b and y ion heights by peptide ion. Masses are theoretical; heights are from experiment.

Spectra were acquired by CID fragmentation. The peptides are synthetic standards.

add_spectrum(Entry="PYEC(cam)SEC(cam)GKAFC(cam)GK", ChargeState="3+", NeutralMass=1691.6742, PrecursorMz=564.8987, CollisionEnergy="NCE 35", mz_values=[204.134,256.120,261.123,291.639,355.686,364.165,384.197,390.166,464.212,511.233,528.734,550.197,556.213,572.250,582.270,591.731,637.229,652.265,665.266,710.365,716.786,766.271,767.387,773.792,798.318,926.302,927.418,983.323,1056.460,1111.418,1143.492,1303.523,1329.524], intensity_values=[1,1,12,1,1,4,1,8,12,6,4,4,6,3,13,1,1,34,2,2,100,4,6,1,60,1,4,1,1,1,1,1,1], label=["y2","y4^2+","b2","y5^2+","y6^2+","y3","y7^2+","b3","y8^2+","y4","y9^2+","b4","b9^2+","y10^2+","y5","b10^2+","b5","y11^2+","b11^2+","y6","y12^2+","b6","y7","b13^2+","y13^2+","b7","y8","b8","y9","b9","y10","y11","b11"])

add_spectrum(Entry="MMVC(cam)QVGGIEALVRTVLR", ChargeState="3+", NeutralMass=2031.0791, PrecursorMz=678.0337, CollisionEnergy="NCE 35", mz_values=[263.088,288.203,322.714,362.157,372.248,387.271,464.309,488.319,522.187,528.830,585.372,613.883,642.393,644.420,650.246,691.928,743.489,749.314,755.957,772.891,806.336,823.415,835.972,856.573,863.357,872.949,885.506,927.610,929.491,951.027,976.441,1056.652,1105.484,1169.736,1176.521,1289.605,1388.673], intensity_values=[10,1,1,5,1,1,2,1,2,3,3,6,28,1,3,22,1,5,29,1,1,1,72,1,1,1,100,1,1,10,1,1,1,1,1,1,1], label=["b2","y2","y5^2+","b3","y6^2+","y3","y8^2+","y4","b4","y9^2+","y10^2+","y11^2+","y12^2+","y5","b5","y13^2+","y6","b6","y14^2+","b14^2+","b7","b15^2+","y15^2+","y7","b8","b16^2+","y16^2+","y8","b17^2+","y17^2+","b9","y9","b10","y10","b11","b12","b13"])

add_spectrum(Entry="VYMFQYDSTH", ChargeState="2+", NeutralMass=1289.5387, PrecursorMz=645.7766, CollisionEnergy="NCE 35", mz_values=[257.124,263.139,344.156,375.656,394.180,449.190,459.183,514.711,541.248,596.242,622.247,669.307,750.305,832.370,897.374,947.397,1028.414,1034.429,1135.476,1191.478], intensity_values=[1,50,13,1,23,2,22,37,12,19,57,19,37,11,88,10,100,1,4,4], label=["y2","b2","y3","y6^2+","b3","y7^2+","y4","y8^2+","b4","y9^2+","y5","b5","y6","b6","y7","b7","y8","b8","b9","y9"])

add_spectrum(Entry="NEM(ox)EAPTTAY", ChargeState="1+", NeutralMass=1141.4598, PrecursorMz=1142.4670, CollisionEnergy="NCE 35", mz_values=[354.166,391.128,455.214,520.171,552.266,591.208,623.304,688.261,752.346,789.308,890.356,899.382,961.393,1028.424], intensity_values=[1,3,1,3,91,28,17,2,2,9,37,10,100,2], label=["y3","b3","y4","b4","y5","b5","y6","b6","y7","b7","b8","y8","b9","y9"])